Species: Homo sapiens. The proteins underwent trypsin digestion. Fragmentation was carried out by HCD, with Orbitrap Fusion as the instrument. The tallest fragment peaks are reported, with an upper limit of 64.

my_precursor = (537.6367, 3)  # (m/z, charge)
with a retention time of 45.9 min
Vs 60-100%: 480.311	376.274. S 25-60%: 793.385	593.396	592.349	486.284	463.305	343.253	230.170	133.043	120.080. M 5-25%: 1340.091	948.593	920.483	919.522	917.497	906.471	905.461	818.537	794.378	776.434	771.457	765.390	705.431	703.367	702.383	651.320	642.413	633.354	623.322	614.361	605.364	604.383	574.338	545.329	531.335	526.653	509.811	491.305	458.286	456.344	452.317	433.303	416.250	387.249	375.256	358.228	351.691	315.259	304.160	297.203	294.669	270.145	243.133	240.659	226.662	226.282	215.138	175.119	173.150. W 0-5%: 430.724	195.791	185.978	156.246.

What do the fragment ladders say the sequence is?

Converting the precursor at m/z 537.6367 (3+) to neutral mass gives 1609.888 Da.

Starting from water plus a proton (19.018), the y series reads from the C-terminus:
y1 376.274: +357.256 = K(+229.16)
y2 463.305: +87.031 = S
y3 592.349: +129.044 = E
y4 705.431: +113.082 = L/I
Gap between the last y ion and the whole peptide (MH+): 905.46 = an unresolved gap

With a proton (1.007) as the starting point, the b ladder from the N-terminus reads:
b1 358.228: +357.221 = Q with the terminal +229.16
b2 486.284: +128.056 = Q
b3 633.354: +147.070 = F
b4 793.385: +160.031 = C(+57.02)
b5 906.471: +113.086 = L/I

The spectrum matches [TMT6plex]-QQFC[Carbamidomethyl]ILESK[TMT6plex], whose calculated mass is 1609.890 Da. The ladders do not distinguish L from I.

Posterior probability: 0.99
Assignments: 120.080 is Imm-F | 133.043 is Imm-C(cam) | 230.170 is tag ion | 358.228 is b1 | 376.274 is y1 | 458.286 is a2 | 463.305 is y2 | 486.284 is b2 | 574.338 is y3-H2O | 592.349 is y3 | 605.364 is a3 | 633.354 is b3 | 705.431 is y4 | 765.390 is a4 | 793.385 is b4 | 906.471 is b5